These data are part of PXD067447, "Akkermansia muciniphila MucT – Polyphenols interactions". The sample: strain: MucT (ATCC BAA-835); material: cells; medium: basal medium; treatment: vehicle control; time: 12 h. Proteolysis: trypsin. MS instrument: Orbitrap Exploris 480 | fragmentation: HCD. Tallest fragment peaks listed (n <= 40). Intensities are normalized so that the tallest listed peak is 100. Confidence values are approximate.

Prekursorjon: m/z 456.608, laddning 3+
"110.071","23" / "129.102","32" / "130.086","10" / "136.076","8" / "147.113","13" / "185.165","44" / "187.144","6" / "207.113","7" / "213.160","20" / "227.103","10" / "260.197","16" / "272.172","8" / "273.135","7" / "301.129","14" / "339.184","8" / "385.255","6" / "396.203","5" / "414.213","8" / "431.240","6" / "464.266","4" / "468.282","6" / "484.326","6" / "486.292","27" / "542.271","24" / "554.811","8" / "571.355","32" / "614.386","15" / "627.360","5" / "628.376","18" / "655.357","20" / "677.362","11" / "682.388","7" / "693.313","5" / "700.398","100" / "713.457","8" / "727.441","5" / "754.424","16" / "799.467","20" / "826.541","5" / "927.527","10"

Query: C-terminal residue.
K (lysine).

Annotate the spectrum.
147.11	y1 +K
260.20	y2 +L
486.29	y4 +PE
614.39	y5 +K
713.46	y6 +V
826.54	y7 +L
301.13	b2 +HY
414.21	b3 +L
542.27	b4 +Q
655.36	b5 +L
754.42	b6 +V
554.81	b9^2 +KPE
129.10	y1-H2O
130.09	y1-NH3
468.28	y4-H2O
396.20	b3-H2O
273.14	a2
627.36	a5
110.07	imm(H)
136.08	imm(Y)

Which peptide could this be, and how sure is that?
HYLQLVKPELK
Confidence: 0.99
Close rivals: none
Further peaks fit a co-eluting peptide: IVESVLPR [z=2] - b2 213.16, y2 272.17, y3 385.26, y4 484.33, y5 571.36, y6 700.40, y7 799.47